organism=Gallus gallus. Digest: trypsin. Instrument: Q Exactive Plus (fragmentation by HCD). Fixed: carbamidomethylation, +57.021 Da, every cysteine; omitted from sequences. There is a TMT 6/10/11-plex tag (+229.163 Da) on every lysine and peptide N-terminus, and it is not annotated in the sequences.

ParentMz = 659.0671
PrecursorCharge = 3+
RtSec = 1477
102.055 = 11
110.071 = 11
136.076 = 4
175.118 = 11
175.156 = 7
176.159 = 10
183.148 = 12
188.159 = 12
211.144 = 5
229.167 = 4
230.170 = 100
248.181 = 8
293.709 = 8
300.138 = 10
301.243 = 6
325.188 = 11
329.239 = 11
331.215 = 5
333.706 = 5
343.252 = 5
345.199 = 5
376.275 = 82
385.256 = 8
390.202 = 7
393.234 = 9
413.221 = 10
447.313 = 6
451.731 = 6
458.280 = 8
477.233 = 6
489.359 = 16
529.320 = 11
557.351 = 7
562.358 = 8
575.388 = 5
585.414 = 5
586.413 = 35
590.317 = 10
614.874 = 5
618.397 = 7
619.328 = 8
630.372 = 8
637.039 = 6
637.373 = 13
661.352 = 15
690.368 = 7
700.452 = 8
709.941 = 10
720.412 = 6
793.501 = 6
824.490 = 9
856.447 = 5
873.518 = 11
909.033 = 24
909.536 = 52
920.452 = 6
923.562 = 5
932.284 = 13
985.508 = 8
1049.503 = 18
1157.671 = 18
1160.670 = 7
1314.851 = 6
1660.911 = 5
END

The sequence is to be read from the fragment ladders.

The precursor, m/z 659.0671 with charge state 3+, has neutral mass 1974.179 Da.

From a start of water plus a proton (19.018), the y ions read from the C-terminal end:
y1 376.275: +357.257 = K(+229.16)
y2 489.359: +113.084 = L/I
y3 618.397: +129.038 = E
y? 1314.851: +696.454 = a gap that this step does not resolve
From the last y ion to the whole peptide (MH+): 660.34 = a gap that this step does not resolve

b-ion series, N-terminus onward, starting at 1.007 (a proton):
b1 390.202: +389.195 = C(+57.02) with the terminal +229.16
b2 477.233: +87.031 = S
b3 590.317: +113.084 = L/I
b4 661.352: +71.035 = A

These singly charged ions give only part of the sequence: CSLA[696.454]ELK. Each L may be isoleucine.

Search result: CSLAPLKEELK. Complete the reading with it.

696.454 = PLK[TMT6plex]E (calculated 696.437)
Whole peptide: calculated 1974.179 Da, measured 1974.179.

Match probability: 99%
Ions assigned:
102.055 → imm(E)
230.170 → whole tag
376.275 → y1
390.202 → b1
477.233 → b2
489.359 → y2
590.317 → b3
614.874 → b7++
618.397 → y3
661.352 → b4
793.501 → y10++
1314.851 → y7